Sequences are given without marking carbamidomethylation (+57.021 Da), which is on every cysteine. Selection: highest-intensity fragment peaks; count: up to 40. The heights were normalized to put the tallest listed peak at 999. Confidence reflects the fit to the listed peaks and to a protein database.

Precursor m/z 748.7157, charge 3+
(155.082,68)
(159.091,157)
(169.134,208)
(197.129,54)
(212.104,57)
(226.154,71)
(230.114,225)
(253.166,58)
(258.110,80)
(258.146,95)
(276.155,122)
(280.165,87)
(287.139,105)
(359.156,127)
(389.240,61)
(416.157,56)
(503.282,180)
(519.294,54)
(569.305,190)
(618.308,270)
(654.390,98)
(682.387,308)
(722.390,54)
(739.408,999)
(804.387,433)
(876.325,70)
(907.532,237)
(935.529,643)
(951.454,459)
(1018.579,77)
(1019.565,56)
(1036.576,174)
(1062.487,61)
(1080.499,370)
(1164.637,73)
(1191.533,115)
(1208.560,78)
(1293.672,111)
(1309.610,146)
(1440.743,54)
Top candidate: (+42.01)-LREQLGPVTQEFWDNLEK
Match probability: 0.55
Observed mass: 2243.125 Da
Fragment ions: y2 +EK = 276.16 | y3 +L = 389.24 | y4 +N = 503.28 | y5 +D = 618.31 | y6 +W = 804.39 | y7 +F = 951.45 | y8 +E = 1080.50 | y9 +Q = 1208.56 | y10 +T = 1309.61 | b4 = 569.31 | b5 +L = 682.39 | b6 +G = 739.41 | b8 +PV = 935.53 | b9 +T = 1036.58 | b10 +Q = 1164.64 | b11 +E = 1293.67 | b12 +F = 1440.74 | y2-H2O = 258.15 | y8-H2O = 1062.49 | y9-NH3 = 1191.53 | a5 = 654.39 | a8 = 907.53 | internal GP = 155.08 | internal PV-CO = 169.13 | internal PV = 197.13 | internal TQ-H2O = 212.10 | internal TQ = 230.11 | internal EQ = 258.11 | internal TQE = 359.16 | internal WDN = 416.16 | imm W = 159.09

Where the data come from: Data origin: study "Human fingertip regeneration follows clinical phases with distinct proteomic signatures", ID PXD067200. The sample was prepared from Homo sapiens. Wound fluid proteins separated by gel; gel regions excised, reduced, alkylated, in-gel trypsin digested; retention time peptide standards spiked; nano-LC with trap column, 90 min gradient; Q Exactive HF data-dependent acquisition, label-free. Experimental condition: material: wound fluid; clinical group: fingertip amputation wound; treatment: silicone finger cap. The protease here was trypsin. The data come from Q Exactive HF.